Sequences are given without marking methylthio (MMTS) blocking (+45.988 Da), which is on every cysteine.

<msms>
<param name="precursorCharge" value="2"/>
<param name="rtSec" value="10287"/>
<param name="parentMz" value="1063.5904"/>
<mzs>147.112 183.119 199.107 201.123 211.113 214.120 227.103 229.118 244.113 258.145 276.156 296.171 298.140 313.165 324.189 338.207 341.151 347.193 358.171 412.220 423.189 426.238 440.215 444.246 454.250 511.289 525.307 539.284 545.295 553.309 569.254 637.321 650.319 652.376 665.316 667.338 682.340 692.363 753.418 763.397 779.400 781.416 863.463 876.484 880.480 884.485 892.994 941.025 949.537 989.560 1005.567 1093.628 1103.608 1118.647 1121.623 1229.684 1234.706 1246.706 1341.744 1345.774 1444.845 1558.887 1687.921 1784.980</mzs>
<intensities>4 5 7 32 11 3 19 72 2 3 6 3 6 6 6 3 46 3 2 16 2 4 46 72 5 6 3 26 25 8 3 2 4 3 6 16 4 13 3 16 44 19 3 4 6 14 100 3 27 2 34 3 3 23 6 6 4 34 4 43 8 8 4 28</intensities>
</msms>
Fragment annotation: 147.112 -> y1 +K; 276.156 -> y2 +E; 347.193 -> y3 +A; 444.246 -> y4 +P; 545.295 -> y5 +T; 692.363 -> y6 +F; 779.400 -> y7 +S; 1005.567 -> y9 +IL; 1118.647 -> y10 +L; 1246.706 -> y11 +Q; 1345.774 -> y12 +V; 1444.845 -> y13 +V; 1558.887 -> y14 +N; 1687.921 -> y15 +E; 1784.980 -> y16 +P; 892.994 -> y16^2; 949.537 -> y17^2 +L; 229.118 -> b2 +EV; 682.340 -> b6; 781.416 -> b7 +V; 880.480 -> b8 +V; 1121.623 -> b10 +QL; 1234.706 -> b11 +I; 258.145 -> y2-H2O; 426.238 -> y4-H2O; 1229.684 -> y11-NH3; 884.485 -> y16-NH3^2; 941.025 -> y17-NH3^2; 324.189 -> b3-H2O; 665.316 -> b6-NH3; 763.397 -> b7-H2O; 1103.608 -> b10-H2O; 201.123 -> a2; 753.418 -> a7; 1093.628 -> a10; 199.107 -> internal TP; 214.120 -> internal NV; 227.103 -> internal PE; 298.140 -> internal PAE; 440.215 -> internal PENV; 539.284 -> internal PENVV; 667.338 -> internal PENVVQ
Assignment: EVLPENVVQLILSFTPAEK 0.99
PTMs: none
Chemical formula: C98H160N22O30
Precursor mass error: -0.4 ppm
Intensity explained: 85%
Bond coverage: 17 of 18
Measured neutral mass: 2125.166 Da
Order not fixed by the main ion series: E1-V2

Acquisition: organism=Heligmosomoides polygyrus bakeri. The proteins had been digested by trypsin. These spectra were measured on LTQ Orbitrap Elite.